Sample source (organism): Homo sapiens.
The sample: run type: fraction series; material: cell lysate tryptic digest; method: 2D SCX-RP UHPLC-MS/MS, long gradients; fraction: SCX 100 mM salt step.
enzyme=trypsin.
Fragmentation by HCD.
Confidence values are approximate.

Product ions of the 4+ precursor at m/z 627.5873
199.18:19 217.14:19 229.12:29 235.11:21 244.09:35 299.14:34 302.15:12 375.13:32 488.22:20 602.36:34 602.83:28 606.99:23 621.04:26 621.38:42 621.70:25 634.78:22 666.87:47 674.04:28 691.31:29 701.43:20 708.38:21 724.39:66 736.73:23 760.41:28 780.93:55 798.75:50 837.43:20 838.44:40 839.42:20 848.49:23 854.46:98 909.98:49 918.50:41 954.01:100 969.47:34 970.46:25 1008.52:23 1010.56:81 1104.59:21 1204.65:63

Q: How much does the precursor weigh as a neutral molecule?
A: 2506.320 Da, found by subtracting 1.00728 from the m/z and multiplying the difference by 4.

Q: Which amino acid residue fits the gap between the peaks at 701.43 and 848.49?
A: The spacing comes out at 147.06. That corresponds to phenylalanine (F), residue mass 147.07.

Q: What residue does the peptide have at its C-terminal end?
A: Lysine, written K.

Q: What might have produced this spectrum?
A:
- IN(+0.98)AGMLAQFIDKPVC(+57.02)FVGRLEK (confidence 99%)

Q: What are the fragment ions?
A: 229.12 is b2+ | 244.09 is internal N(+0.98)AG | 302.15 is internal GML | 375.13 is internal N(+0.98)AGM | 488.22 is b5+ | 602.36 is y5+ | 602.83 is y10++ | 666.87 is y11++ | 674.04 is y17+++ | 701.43 is y6+ | 724.39 is y12++ | 736.73 is y19+++ | 760.41 is y20+++ | 780.93 is y13++ | 798.75 is y21+++ | 848.49 is y7+ | 854.46 is y14++ | 909.98 is y15-NH3++ | 918.50 is y15++ | 954.01 is y16++ | 1008.52 is y8+ | 1010.56 is y17++ | 1104.59 is y19++ | 1204.65 is y10+

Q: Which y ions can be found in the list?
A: y5, y6, y7, y8, y10, y11, y12, y13, y14, y15, y16, y17, y19, y20 and y21.

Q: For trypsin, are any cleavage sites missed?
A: Missed cleavages: 1; C-terminal to R19.